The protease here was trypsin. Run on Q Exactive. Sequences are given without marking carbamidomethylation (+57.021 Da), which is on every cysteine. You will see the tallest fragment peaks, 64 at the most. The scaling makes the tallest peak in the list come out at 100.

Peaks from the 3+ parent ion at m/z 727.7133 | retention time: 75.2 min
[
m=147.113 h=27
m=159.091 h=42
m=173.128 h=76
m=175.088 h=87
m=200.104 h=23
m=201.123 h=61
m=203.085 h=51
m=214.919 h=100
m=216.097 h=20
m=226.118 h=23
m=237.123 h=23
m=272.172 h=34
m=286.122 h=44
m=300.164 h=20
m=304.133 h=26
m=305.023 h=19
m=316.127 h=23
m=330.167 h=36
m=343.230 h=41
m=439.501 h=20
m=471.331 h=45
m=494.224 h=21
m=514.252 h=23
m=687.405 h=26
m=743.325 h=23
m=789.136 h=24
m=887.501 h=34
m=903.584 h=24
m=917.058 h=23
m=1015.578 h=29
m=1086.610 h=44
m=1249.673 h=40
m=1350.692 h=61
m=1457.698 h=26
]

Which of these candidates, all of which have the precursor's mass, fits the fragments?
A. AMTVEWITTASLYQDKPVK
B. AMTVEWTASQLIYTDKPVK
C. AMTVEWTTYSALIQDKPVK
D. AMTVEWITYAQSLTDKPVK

D.

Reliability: confident
Assigned peaks: 147.11 y1; 159.09 immonium W; 173.13 internal TV-CO; 175.09 a2; 200.10 internal AQ; 201.12 internal TV; 203.09 b2; 216.10 internal QS; 286.12 b3-H2O; 304.13 b3; 316.13 internal EW; 330.17 internal TVE; 343.23 y3; 471.33 y4; 687.41 y6; 1015.58 y9; 1086.61 y10; 1249.67 y11